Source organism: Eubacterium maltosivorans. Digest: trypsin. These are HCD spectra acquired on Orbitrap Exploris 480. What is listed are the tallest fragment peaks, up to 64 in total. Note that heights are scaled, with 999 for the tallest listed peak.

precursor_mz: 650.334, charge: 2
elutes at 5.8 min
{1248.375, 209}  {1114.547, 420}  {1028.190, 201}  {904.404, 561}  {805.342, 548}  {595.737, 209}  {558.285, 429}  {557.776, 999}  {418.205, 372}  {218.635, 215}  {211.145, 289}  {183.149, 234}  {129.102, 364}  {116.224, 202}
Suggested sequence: GKPLVNSADAGDR (probable, 90%)
Chemical formula: C53H90N18O20; Explained intensity: 65%; Backbone bonds with an ion: 4 of 12; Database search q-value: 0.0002; Protein: Carbon monoxide dehydrogenase (CPZ25_018700, A0A4P9CCA5); Residues: 98-110; Residues the ladder does not order: G1-K2, P3-L4, N6-D9, A10-R13
Annotation: y(11)^2 557.776 | y(9) 904.404 | y(8) 805.342 | y(11) 1114.547 | y(4) 418.205 | int. PL 211.145 | int. PL-CO 183.149